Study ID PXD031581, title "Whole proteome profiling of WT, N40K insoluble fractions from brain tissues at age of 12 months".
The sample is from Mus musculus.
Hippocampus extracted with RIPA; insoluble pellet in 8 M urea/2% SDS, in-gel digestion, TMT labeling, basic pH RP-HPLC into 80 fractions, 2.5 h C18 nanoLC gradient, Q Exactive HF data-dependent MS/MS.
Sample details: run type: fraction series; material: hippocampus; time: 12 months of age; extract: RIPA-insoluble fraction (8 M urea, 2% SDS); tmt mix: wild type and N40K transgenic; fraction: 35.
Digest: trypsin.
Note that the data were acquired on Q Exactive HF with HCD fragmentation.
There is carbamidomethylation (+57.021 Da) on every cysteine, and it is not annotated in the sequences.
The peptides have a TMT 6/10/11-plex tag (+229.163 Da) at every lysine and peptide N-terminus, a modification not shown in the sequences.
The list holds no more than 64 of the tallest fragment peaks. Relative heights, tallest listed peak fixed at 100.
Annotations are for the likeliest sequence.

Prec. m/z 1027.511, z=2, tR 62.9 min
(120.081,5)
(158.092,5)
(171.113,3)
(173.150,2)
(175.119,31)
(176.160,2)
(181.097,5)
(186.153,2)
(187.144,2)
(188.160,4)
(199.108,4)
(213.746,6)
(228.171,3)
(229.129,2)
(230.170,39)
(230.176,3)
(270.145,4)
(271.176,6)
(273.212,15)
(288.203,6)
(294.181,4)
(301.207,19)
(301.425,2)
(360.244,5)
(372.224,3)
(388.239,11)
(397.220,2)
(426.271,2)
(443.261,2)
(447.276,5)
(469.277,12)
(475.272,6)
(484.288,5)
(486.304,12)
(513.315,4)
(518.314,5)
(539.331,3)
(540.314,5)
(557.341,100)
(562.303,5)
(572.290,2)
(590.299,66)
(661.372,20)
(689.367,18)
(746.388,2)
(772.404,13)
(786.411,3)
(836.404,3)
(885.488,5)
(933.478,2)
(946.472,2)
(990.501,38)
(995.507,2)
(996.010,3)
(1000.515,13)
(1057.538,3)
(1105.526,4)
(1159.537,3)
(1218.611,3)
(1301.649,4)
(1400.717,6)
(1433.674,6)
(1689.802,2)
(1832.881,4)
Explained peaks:
ion	m/z
imm F	120.08
y1-NH3	158.09
internal PT-CO	171.11
y1	175.12
internal PT-H2O	181.10
internal PT	199.11
whole tag	230.17
internal APT	270.15
y2-NH3	271.18
a1	273.21
y2	288.20
b1	301.21
a2	360.24
y3-NH3	372.22
b2	388.24
a3	447.28
y4-NH3	469.28
b3	475.27
y4	486.30
y5-H2O	539.33
y5-NH3	540.31
y5	557.34
a4	562.30
b4-H2O	572.29
b4	590.30
a5	661.37
b5	689.37
b6-CH4SO	772.40
y8	786.41
b6	836.40
b7-CH4SO	885.49
y9	933.48
y10	990.50
parent-CH4SO(2+)	995.51
parent-CH4SO(2+) isotope	996.01
b8-CH4SO	1000.52
b9-CH4SO	1057.54
y11	1105.53
y12	1218.61
y13-CH4SO	1301.65
y14-CH4SO	1400.72
b13-CH4SO	1433.67
y17-CH4SO	1689.80
Candidate peptides:
1. ASSDVM[+15.9949]LN[+0.9840]GFGGDAPTLR, 0.99
Modifications: oxidation on M6 and deamidation on N8
Matched intensity: 89%
Backbone bonds with an ion: 14 of 17
Source protein: Ankyrin-2 (Ank2, Q8C8R3)
Location: 1209-1226
Organism: Mus musculus
Precursor neutral mass: 2053.007 Da